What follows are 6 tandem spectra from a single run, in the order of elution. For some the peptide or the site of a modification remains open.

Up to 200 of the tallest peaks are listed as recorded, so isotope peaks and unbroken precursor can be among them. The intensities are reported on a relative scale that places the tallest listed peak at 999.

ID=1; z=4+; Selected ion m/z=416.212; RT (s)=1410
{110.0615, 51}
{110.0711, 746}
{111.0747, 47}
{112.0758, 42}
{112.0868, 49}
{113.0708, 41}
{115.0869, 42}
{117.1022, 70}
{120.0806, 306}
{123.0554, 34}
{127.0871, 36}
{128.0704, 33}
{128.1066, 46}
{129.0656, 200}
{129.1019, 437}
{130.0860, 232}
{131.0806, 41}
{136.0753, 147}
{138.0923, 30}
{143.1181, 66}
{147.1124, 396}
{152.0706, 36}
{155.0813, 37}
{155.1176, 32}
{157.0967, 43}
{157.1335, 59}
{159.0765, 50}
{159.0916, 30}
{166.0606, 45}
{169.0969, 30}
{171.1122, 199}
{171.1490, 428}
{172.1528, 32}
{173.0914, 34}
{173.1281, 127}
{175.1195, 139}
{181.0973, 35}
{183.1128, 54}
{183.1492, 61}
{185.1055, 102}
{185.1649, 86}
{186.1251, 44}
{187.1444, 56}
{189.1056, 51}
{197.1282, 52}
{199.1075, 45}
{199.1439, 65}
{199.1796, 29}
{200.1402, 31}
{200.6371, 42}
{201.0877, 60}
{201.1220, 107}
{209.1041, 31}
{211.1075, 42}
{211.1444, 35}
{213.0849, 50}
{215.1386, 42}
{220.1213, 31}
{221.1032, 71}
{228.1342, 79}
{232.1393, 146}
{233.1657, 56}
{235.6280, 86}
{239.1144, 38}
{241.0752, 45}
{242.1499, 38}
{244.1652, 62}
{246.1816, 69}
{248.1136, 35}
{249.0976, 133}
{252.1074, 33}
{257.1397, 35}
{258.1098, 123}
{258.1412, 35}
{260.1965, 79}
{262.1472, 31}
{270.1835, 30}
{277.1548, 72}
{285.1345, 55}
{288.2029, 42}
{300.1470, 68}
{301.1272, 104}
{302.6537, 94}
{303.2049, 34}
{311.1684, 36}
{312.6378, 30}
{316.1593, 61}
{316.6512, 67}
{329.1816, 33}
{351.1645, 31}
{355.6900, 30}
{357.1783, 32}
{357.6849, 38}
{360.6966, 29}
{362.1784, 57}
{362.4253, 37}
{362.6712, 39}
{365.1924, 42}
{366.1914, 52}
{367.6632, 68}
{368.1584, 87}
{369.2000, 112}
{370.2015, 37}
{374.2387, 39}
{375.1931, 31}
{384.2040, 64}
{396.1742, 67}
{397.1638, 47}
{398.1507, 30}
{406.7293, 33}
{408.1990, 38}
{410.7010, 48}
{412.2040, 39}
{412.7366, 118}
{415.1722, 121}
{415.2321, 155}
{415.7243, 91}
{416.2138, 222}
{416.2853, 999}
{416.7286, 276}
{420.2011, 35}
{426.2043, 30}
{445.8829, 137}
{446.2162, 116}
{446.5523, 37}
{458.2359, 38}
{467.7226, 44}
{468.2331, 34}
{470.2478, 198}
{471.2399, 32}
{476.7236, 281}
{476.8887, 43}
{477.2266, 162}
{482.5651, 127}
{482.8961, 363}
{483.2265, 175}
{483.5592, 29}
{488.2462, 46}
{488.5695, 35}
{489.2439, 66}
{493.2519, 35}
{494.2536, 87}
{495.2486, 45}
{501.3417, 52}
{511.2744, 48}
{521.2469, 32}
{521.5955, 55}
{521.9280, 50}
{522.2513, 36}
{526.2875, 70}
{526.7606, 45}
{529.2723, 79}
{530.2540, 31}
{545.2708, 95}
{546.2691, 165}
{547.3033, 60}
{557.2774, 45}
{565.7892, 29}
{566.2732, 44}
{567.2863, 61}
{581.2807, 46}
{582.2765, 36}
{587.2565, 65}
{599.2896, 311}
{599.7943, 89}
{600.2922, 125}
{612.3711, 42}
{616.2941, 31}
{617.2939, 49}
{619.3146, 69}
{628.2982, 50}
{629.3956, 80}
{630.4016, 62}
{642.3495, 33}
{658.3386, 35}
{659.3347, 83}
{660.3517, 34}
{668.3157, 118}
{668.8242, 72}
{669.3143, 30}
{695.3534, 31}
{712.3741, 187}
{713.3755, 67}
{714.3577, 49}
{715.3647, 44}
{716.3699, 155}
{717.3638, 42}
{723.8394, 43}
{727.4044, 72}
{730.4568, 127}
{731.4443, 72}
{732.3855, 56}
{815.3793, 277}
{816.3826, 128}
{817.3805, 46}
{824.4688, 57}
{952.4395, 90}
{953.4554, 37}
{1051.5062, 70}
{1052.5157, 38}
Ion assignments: {"175.1195": "y1+", "232.1393": "y2+", "369.2000": "y3+", "185.1055": "y3++", "470.2478": "y4+", "235.6280": "y4++", "599.2896": "y5+", "300.1470": "y5++", "712.3741": "y6+", "815.3793": "y7+", "408.1990": "y7++", "952.4395": "y8+", "476.7236": "y8++", "1051.5062": "y9+", "668.3157": "y11++", "445.8829": "y11+++", "488.5695": "y12+++", "521.5955": "y13+++", "199.1439": "b2+", "581.2807": "y5-H2O+", "695.3534": "y6-NH3+", "467.7226": "y8-H2O++", "723.8394": "y12-NH3++", "171.1490": "a2+", "416.2138": "parent++++", "365.1924": "internal VQH", "368.1584": "internal ETH", "384.2040": "internal HFV", "110.0711": "H immonium", "112.0868": "R-NH3 immonium", "120.0806": "F immonium", "111.0747": "H immonium isotope", "172.1528": "a2+ isotope", "370.2015": "y3+ isotope", "446.2162": "y11+++ isotope", "446.5523": "y11+++ 2nd isotope", "477.2266": "y8++ isotope", "521.9280": "y13+++ isotope", "600.2922": "y5+ isotope", "713.3755": "y6+ isotope", "816.3826": "y7+ isotope", "817.3805": "y7+ 2nd isotope", "1052.5157": "y9+ isotope"}
Possible identities:
1. VVQHFVHCIETHGR, confident, 99%
Modified residues: none; Calculated monoisotopic mass: 1660.8256 Da; Share of listed intensity explained: 33%; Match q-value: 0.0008; Measured neutral mass: 1660.819 Da

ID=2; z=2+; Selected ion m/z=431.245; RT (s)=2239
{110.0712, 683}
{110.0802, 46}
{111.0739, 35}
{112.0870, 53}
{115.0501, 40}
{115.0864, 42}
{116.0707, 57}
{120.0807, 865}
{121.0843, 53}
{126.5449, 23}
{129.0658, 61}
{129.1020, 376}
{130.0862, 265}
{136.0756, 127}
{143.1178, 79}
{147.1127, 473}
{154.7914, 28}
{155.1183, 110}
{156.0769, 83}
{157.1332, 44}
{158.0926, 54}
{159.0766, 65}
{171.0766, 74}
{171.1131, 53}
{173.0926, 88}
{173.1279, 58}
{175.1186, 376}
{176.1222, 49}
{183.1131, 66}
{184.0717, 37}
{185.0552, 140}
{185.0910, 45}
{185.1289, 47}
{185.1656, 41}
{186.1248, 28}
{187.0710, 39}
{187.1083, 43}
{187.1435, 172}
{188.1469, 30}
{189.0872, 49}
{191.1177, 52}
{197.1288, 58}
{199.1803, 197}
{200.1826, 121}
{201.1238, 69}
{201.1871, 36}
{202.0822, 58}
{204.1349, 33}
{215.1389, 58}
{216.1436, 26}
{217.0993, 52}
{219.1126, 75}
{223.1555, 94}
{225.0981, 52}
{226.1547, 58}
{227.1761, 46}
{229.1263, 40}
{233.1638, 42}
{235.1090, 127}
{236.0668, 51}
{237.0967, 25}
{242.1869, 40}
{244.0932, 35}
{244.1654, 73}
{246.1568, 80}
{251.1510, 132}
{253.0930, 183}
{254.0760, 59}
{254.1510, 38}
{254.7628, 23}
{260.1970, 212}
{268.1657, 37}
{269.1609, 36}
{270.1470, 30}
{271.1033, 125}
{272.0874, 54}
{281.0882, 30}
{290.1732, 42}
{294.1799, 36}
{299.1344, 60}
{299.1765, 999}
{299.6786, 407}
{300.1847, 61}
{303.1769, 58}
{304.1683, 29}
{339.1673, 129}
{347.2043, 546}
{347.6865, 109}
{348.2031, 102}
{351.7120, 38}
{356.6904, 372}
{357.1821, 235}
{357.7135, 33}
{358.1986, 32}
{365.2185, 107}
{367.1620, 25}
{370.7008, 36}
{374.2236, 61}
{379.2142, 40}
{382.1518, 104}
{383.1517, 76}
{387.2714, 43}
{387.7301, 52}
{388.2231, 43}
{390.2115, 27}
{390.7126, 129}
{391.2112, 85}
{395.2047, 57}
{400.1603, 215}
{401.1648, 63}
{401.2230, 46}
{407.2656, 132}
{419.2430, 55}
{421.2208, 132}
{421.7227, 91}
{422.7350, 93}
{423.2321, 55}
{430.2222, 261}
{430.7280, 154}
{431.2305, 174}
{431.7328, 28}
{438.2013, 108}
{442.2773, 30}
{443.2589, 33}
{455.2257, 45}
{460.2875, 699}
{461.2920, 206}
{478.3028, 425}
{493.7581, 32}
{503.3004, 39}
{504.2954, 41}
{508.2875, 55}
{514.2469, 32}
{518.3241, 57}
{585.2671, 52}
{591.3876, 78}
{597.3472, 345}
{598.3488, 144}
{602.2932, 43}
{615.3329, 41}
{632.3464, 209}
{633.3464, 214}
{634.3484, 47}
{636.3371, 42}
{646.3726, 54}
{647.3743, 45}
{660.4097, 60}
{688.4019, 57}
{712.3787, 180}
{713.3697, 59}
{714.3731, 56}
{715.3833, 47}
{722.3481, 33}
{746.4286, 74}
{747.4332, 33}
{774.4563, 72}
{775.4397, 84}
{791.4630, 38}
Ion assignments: {"147.1127": "y1+", "260.1970": "y2+", "407.2656": "y3+", "478.3028": "y4+", "591.3876": "y5+", "660.4097": "y6+", "774.4563": "y7+", "387.7301": "y7++", "202.0822": "b2+", "271.1033": "b3+", "455.2257": "b5+", "602.2932": "b6+", "129.1020": "y1-H2O+", "130.0862": "y1-NH3+", "242.1869": "y2-H2O+", "379.2142": "y7-NH3++", "184.0717": "b2-H2O+", "185.0552": "b2-NH3+", "253.0930": "b3-H2O+", "254.0760": "b3-NH3+", "367.1620": "b4-NH3+", "438.2013": "b5-NH3+", "585.2671": "b6-NH3+", "422.7350": "parent-NH3++", "254.1510": "internal S(-18.01)LA", "120.0807": "F immonium", "121.0843": "F immonium isotope"}
Possible identities:
1. SNS(-18.01)LAFIK, fairly confident, 90%
Modified residues: dehydration on S3; Calculated monoisotopic mass: 860.4756 Da; Share of listed intensity explained: 24%; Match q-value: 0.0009; Measured neutral mass: 860.475 Da

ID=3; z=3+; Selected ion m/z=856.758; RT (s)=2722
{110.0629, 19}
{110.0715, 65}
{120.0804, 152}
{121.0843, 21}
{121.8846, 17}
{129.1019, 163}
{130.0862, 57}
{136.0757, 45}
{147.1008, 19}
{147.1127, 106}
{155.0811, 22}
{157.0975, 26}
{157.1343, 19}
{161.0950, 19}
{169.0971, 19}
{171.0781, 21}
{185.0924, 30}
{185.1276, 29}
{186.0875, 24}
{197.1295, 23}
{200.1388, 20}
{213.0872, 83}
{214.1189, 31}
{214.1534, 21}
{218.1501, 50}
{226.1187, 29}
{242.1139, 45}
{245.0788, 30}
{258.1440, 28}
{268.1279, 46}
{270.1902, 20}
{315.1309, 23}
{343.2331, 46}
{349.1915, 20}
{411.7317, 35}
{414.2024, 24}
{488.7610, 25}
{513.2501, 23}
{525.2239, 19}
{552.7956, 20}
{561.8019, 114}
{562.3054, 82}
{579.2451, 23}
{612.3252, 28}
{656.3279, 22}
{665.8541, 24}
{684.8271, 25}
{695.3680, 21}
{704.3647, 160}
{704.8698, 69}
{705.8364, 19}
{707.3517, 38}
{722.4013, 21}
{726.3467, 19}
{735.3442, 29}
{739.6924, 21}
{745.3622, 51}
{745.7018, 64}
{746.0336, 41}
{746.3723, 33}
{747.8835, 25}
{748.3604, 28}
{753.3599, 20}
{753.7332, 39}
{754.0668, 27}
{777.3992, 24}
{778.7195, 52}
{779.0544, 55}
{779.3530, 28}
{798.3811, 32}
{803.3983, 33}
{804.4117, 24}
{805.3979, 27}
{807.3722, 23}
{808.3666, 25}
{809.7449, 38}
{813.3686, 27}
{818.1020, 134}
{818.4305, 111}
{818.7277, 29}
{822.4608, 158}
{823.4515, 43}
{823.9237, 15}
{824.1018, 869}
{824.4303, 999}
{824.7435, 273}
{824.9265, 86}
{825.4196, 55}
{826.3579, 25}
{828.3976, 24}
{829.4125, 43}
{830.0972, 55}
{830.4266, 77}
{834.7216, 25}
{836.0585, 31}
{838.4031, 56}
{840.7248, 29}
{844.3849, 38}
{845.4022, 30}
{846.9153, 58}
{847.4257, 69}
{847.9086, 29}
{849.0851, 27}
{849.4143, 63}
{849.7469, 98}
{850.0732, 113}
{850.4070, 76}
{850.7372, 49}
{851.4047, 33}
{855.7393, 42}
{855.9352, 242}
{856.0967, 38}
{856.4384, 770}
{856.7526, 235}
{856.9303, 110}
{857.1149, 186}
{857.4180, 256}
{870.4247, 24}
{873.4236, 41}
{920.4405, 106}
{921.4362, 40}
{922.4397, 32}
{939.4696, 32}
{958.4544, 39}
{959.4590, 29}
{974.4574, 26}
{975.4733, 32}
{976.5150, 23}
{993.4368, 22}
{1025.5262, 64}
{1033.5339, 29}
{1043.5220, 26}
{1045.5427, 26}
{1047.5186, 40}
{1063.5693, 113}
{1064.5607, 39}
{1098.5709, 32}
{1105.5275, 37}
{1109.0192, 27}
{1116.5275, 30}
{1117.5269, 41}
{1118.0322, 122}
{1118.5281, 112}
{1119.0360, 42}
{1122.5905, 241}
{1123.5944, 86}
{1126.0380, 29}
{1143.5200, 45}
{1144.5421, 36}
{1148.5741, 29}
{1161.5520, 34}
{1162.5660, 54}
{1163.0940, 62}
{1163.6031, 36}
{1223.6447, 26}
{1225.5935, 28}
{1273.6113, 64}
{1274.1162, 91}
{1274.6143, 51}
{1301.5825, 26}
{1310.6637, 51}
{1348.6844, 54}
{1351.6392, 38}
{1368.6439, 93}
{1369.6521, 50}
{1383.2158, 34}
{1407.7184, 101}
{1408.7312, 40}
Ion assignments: {"147.1127": "y1+", "1025.5262": "y8+", "1122.5905": "y9+", "561.8019": "y9++", "1223.6447": "y10+", "612.3252": "y10++", "1310.6637": "y11+", "1407.7184": "y12+", "704.3647": "y12++", "747.8835": "y13++", "753.7332": "y22+++", "849.4143": "b9+", "920.4405": "b10+", "1161.5520": "b13+", "129.1019": "y1-H2O+", "130.0862": "y1-NH3+", "258.1440": "y2-H2O+", "552.7956": "y9-H2O++", "695.3680": "y12-H2O++", "822.4608": "b10-H3PO4+", "411.7317": "b10-H3PO4++", "976.5150": "b12-H3PO4+", "488.7610": "b12-H3PO4++", "1063.5693": "b13-H3PO4+", "1143.5200": "b13-H2O+", "1348.6844": "b16-H3PO4+", "824.1018": "parent-H3PO4+++", "155.0811": "internal PG", "157.0975": "internal GV", "169.0971": "internal AP", "185.0924": "internal SP", "214.1189": "internal GGV", "226.1187": "internal GAP", "242.1139": "internal PGS", "270.1902": "internal LR", "120.0804": "F immonium", "121.0843": "F immonium isotope", "562.3054": "y9++ isotope", "704.8698": "y12++ isotope", "754.0668": "y22+++ isotope", "824.4303": "parent-H3PO4+++ isotope", "921.4362": "b10+ isotope", "922.4397": "b10+ 2nd isotope", "1123.5944": "y9+ isotope", "1408.7312": "y12+ isotope"}
Possible identities:
1. AAS(+79.97)LRGGVGAPGSPSTPPTRFFTEK, leaning, 70%
Measured neutral mass: 2567.252 Da

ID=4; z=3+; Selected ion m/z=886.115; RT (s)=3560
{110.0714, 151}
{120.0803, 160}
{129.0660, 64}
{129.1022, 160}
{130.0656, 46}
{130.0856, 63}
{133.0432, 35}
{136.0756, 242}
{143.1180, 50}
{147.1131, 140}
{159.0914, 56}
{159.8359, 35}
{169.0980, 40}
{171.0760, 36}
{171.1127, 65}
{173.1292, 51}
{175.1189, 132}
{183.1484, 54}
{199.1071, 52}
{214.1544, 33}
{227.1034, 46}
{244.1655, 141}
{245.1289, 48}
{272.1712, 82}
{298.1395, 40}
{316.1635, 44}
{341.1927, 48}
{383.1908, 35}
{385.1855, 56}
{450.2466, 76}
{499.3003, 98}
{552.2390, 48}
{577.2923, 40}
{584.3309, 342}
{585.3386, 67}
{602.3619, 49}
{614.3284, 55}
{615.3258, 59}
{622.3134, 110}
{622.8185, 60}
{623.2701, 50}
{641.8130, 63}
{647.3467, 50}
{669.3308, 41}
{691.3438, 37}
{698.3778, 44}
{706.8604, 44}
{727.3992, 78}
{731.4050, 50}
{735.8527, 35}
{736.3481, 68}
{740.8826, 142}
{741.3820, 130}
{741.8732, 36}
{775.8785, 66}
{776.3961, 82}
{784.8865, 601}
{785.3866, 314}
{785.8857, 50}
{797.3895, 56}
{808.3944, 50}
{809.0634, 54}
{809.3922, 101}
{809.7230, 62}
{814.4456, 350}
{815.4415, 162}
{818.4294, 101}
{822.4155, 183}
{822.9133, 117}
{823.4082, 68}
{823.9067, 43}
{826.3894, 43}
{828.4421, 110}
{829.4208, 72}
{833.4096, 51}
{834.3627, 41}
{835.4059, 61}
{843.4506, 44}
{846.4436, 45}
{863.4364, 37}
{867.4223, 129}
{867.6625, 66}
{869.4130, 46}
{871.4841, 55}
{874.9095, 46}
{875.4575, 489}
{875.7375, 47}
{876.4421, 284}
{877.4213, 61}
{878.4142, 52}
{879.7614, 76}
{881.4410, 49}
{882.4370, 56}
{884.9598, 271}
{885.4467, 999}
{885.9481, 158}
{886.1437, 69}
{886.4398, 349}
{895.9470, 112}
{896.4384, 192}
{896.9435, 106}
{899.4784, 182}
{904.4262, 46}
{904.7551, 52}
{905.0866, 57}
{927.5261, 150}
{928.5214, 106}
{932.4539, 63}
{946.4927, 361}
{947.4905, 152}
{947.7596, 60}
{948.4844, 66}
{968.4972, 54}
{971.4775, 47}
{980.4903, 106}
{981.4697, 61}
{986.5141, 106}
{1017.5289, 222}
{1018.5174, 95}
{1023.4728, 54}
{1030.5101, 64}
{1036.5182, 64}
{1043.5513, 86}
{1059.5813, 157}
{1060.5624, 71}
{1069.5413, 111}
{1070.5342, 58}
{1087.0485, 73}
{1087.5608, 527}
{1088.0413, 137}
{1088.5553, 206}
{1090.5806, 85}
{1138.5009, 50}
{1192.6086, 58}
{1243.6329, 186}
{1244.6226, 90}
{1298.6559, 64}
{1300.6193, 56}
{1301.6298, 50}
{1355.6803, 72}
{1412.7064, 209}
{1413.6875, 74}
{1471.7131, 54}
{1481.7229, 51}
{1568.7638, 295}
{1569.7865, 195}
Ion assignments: {"175.1189": "y1+", "602.3619": "y5+", "731.4050": "y6+", "818.4294": "y7+", "875.4575": "y8+", "946.4927": "y9+", "1017.5289": "y10+", "1243.6329": "y12+", "622.3134": "y12++", "1300.6193": "y13+", "1471.7131": "y16+", "736.3481": "y16++", "1568.7638": "y17+", "784.8865": "y17++", "835.4059": "y18++", "1036.5182": "y22++", "584.3309": "b5+", "341.1927": "b6++", "828.4421": "b7+", "899.4784": "b8+", "450.2466": "b8++", "986.5141": "b9+", "1087.5608": "b10+", "1298.6559": "b13+", "1355.6803": "b14+", "1412.7064": "b15+", "706.8604": "b15++", "641.8130": "y13-H2O++", "775.8785": "y17-H2O++", "826.3894": "y18-H2O++", "968.4972": "b9-H2O+", "1069.5413": "b10-H2O+", "669.3308": "b14-H2O++", "882.4370": "b19-NH3++", "879.7614": "parent-H2O+++", "129.0660": "internal AG", "143.1180": "internal GL-CO", "171.1127": "internal GL", "199.1071": "internal TP", "227.1034": "internal PE", "245.1289": "internal PF", "298.1395": "internal PEA", "316.1635": "internal PFA", "120.0803": "F immonium", "159.0914": "W immonium", "585.3386": "b5+ isotope", "622.8185": "y12++ isotope", "785.3866": "y17++ isotope", "785.8857": "y17++ 2nd isotope", "947.4905": "y9+ isotope", "1088.5553": "b10+ isotope", "1301.6298": "y13+ isotope"}
Possible identities:
1. ARGLWPFASTPGGGGPEAAGSEQSLVR isolated at M+1, confident, 99%
Modified residues: none; Calculated monoisotopic mass: 2654.3201 Da; Share of listed intensity explained: 42%; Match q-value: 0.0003; Measured neutral mass: 2655.323 Da (M+1 peak)

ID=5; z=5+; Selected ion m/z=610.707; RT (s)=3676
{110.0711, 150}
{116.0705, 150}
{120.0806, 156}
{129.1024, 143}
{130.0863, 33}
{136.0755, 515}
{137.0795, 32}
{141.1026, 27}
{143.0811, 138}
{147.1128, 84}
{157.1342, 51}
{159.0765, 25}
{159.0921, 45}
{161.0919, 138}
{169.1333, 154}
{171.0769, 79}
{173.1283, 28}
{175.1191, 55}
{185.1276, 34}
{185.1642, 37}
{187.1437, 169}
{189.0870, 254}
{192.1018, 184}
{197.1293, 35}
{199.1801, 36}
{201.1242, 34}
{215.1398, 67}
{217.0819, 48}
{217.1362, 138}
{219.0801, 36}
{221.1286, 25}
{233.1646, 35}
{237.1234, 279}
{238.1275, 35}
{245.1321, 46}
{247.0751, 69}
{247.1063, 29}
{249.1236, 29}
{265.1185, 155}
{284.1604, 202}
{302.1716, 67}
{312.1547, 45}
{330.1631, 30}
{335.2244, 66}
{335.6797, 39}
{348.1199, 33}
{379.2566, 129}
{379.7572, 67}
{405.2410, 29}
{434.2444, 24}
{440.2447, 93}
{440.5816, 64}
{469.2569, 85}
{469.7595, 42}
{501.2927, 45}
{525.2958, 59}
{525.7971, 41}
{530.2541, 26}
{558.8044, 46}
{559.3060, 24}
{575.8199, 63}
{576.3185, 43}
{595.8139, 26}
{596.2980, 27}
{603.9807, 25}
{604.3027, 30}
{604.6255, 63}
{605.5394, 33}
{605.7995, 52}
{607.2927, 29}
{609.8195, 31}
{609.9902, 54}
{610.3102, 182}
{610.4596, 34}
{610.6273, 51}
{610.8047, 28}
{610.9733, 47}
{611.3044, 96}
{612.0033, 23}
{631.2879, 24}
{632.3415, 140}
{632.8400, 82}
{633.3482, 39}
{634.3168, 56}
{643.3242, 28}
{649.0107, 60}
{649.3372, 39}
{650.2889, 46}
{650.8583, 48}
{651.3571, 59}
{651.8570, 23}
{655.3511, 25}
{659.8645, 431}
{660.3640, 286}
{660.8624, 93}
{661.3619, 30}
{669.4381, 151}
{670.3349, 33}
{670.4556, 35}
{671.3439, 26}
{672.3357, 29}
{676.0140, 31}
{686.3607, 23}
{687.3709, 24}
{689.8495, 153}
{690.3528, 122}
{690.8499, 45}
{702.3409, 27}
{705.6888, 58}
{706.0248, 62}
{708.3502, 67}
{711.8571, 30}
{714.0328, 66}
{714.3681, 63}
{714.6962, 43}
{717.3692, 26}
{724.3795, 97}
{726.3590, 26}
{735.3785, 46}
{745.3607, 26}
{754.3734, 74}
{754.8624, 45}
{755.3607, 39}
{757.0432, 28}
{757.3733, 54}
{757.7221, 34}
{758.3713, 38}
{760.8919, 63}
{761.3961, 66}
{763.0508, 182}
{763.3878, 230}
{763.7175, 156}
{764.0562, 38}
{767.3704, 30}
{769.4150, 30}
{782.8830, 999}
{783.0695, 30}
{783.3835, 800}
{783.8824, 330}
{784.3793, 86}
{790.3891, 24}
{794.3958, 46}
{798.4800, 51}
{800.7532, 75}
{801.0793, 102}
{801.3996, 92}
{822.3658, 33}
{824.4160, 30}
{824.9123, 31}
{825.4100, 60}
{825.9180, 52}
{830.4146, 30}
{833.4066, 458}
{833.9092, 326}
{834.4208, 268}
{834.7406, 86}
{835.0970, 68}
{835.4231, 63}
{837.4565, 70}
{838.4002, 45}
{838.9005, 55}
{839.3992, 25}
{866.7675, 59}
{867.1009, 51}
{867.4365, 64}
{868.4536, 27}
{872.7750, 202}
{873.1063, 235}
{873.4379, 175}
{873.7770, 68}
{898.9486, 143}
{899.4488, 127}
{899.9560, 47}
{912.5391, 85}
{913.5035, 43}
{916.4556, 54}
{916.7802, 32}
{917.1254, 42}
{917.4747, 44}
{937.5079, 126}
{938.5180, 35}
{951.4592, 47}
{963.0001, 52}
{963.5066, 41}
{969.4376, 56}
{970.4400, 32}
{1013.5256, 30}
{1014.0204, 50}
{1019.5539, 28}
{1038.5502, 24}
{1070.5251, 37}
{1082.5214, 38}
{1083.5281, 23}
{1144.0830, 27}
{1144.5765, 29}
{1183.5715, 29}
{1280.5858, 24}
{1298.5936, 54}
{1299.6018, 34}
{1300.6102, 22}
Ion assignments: {"147.1128": "y1+", "669.4381": "y6+", "335.2244": "y6++", "798.4800": "y7+", "912.5391": "y8+", "525.2958": "y9++", "575.8199": "y10++", "659.8645": "y12++", "440.2447": "y12+++", "717.3692": "y13++", "760.8919": "y14++", "825.4100": "y15++", "898.9486": "y16++", "963.0001": "y17++", "1013.5256": "y18++", "676.0140": "y18+++", "1070.5251": "y19++", "714.0328": "y19+++", "1144.0830": "y20++", "763.0508": "y20+++", "800.7532": "y21+++", "872.7750": "y23+++", "916.4556": "y24+++", "189.0870": "b2+", "302.1716": "b3+", "129.1024": "y1-H2O+", "130.0863": "y1-NH3+", "650.8583": "y12-H2O++", "651.3571": "y12-NH3++", "171.0769": "b2-H2O+", "284.1604": "b3-H2O+", "161.0919": "a2+", "312.1547": "internal DTL-H2O", "330.1631": "internal DTL", "348.1199": "internal MDT", "650.2889": "internal PATHNE", "110.0711": "H immonium", "120.0806": "F immonium", "440.5816": "y12+++ isotope", "525.7971": "y9++ isotope", "576.3185": "y10++ isotope", "651.8570": "y12-NH3++ isotope", "660.3640": "y12++ isotope", "660.8624": "y12++ 2nd isotope", "661.3619": "y12++ 3rd isotope", "714.3681": "y19+++ isotope", "714.6962": "y19+++ 2nd isotope", "761.3961": "y14++ isotope", "763.3878": "y20+++ isotope", "763.7175": "y20+++ 2nd isotope", "764.0562": "y20+++ 3rd isotope", "825.9180": "y15++ isotope", "873.1063": "y23+++ isotope", "873.4379": "y23+++ 2nd isotope", "873.7770": "y23+++ 3rd isotope", "899.4488": "y16++ isotope", "899.9560": "y16++ 2nd isotope", "963.5066": "y17++ isotope", "1014.0204": "y18++ isotope", "1144.5765": "y20++ isotope"}
Possible identities:
1. STLMDTLFNTKFESDPATHNEPGVRLK isolated at M+1, fairly confident, 95%
Modified residues: none; Calculated monoisotopic mass: 3047.5022 Da; Share of listed intensity explained: 34%; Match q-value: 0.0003; Measured neutral mass: 3048.499 Da (M+1 peak)

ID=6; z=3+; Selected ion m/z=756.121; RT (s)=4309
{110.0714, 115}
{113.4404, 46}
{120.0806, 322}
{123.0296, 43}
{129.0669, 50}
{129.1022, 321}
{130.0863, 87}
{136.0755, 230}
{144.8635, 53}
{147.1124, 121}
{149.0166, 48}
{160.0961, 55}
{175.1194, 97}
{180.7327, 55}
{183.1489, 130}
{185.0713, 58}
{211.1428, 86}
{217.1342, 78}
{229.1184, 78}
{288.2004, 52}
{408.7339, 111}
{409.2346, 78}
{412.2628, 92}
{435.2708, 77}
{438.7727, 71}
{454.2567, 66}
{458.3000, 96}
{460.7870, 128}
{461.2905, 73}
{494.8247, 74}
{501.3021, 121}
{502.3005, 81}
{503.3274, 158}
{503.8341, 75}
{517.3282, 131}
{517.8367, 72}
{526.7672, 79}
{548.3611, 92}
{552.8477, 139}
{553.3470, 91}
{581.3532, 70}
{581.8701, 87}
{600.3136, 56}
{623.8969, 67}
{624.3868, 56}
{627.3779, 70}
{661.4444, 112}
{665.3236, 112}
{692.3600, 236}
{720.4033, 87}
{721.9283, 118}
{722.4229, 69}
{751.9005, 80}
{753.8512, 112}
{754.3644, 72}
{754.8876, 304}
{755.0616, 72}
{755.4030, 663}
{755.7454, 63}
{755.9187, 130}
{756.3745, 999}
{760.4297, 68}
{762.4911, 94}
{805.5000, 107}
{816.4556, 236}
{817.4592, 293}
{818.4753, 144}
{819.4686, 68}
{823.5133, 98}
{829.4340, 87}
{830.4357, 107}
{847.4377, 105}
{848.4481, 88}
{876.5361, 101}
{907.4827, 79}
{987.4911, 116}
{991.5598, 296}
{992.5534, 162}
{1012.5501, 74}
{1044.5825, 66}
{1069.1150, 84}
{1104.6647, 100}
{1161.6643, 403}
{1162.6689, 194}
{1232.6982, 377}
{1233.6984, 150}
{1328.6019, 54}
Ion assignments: {"175.1194": "y1+", "288.2004": "y2+", "435.2708": "y3+", "548.3611": "y4+", "661.4444": "y5+", "762.4911": "y6+", "876.5361": "y7+", "438.7727": "y7++", "991.5598": "y8+", "1104.6647": "y9+", "1161.6643": "y10+", "1232.6982": "y11+", "721.9283": "y13++", "1069.1150": "y19++", "823.5133": "b7+", "412.2628": "b7++", "460.7870": "b8++", "517.3282": "b9++", "552.8477": "b10++", "581.3532": "b11++", "805.5000": "b7-H2O+", "120.0806": "F immonium", "461.2905": "b8++ isotope", "553.3470": "b10++ isotope", "1162.6689": "y10+ isotope", "1233.6984": "y11+ isotope"}
Possible identities:
1. KINRLPTPIAGLDNTILFLR isolated at M+1, confident, 99%
Modified residues: none; Calculated monoisotopic mass: 2264.3369 Da; Share of listed intensity explained: 32%; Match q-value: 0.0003; Measured neutral mass: 2265.341 Da (M+1 peak)

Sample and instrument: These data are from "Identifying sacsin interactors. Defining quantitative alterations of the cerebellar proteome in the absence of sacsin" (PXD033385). Organisms in this study: Homo sapiens and Mus musculus. Recorded for this sample: strain: C57BL/6; material: cerebellum; genotype: wild type; extract: whole tissue lysate (8 M urea); method: Orbitrap Exploris 480. Digestion protease: trypsin. Fragmentation technique: HCD.